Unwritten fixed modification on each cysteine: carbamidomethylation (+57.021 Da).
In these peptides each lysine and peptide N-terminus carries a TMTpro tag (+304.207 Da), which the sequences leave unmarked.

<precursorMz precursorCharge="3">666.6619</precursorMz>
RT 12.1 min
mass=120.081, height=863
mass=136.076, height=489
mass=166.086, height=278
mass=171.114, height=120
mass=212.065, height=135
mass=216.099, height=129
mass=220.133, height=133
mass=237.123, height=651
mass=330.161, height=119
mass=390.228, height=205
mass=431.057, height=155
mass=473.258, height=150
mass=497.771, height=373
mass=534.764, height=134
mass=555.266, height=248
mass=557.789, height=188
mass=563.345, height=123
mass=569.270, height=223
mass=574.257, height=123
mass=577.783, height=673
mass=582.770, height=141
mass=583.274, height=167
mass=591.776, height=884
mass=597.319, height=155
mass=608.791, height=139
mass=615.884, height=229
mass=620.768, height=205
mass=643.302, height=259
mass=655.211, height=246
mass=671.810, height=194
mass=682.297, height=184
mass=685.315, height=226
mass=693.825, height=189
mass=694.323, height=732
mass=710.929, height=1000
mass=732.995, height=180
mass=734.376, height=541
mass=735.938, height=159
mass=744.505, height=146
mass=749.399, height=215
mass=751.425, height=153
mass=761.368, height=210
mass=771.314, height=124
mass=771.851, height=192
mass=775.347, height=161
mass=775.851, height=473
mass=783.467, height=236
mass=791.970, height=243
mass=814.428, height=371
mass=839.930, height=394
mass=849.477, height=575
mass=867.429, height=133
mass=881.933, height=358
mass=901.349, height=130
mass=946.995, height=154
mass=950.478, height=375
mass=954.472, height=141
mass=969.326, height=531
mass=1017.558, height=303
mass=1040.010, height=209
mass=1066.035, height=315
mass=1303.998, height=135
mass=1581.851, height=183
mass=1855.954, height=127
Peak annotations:
m/z 120.081: F immonium
m/z 136.076: Y immonium
m/z 166.086: y1
m/z 237.123: y2
m/z 582.770: b7-H2O²⁺
m/z 583.274: b7-H2O²⁺ M+1
m/z 591.776: b7²⁺
m/z 597.319: b2
m/z 685.315: b9-NH3²⁺
m/z 693.825: b9²⁺
m/z 734.376: b3
m/z 775.347: b10²⁺
m/z 954.472: b5
Match: EYHYGNNFGYIVAF (prob. 0.99)
PTMs: only the fixed ones; Elemental formula: C90[13C]7H129N19[15N]2O25; Calculated monoisotopic mass: 1996.9644 Da; Explained intensity: 27%; From protein: Contactin-1 (CNTN1, Q12860); Taxon: Homo sapiens; Termini: one end was not made by the enzyme; Order taken from the database: E1-Y2, Y4-G5, F8-G9, I11-V12

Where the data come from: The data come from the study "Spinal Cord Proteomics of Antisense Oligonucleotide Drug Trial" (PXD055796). Derived from Homo sapiens. Sample conditions: run type: fraction series; material: spinal cord tissue; extract: high-pH reversed-phase peptide fraction; fraction: 87. The digestion used trypsin. MS instrument: Orbitrap Astral | fragmentation: HCD.